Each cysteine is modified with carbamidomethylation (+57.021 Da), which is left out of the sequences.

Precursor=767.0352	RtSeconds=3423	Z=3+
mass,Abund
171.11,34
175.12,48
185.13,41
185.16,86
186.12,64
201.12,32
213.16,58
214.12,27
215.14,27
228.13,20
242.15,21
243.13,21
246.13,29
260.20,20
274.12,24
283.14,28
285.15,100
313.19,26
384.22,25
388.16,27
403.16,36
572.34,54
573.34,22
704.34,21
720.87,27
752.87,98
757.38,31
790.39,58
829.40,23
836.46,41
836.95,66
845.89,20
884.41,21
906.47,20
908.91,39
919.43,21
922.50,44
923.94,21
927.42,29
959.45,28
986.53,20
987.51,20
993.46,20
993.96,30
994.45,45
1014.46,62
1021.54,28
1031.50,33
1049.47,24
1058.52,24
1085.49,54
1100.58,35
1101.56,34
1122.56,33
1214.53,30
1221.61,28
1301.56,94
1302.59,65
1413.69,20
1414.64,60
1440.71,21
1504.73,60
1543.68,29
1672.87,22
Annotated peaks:
927.42,y7
1014.46,y8
1085.49,y9
1214.53,y10
1301.56,y11
1414.64,y12
1543.68,y13
908.91,y15^2
993.96,y17^2
185.13,b2
313.19,b3
1049.47,y18-NH3^2
403.16,int CLE
Top candidate: LAQGICLELSEASSCEEFKK
How sure: confident
Modified residues: only the fixed ones
Calculated monoisotopic mass: 2298.0872 Da
Error: -1.5 ppm
Matched intensity: 23%
Bond coverage: 10 of 19
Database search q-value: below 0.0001
Observed mass: 2298.084 Da
Order taken from the database: L1-A2, G4-I5, C6-L7, S14-K20

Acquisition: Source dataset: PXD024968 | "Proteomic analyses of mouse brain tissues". Species of origin: Mus musculus. Protein cleavage by trypsin. Instrument = Q Exactive HF; fragmentation = HCD.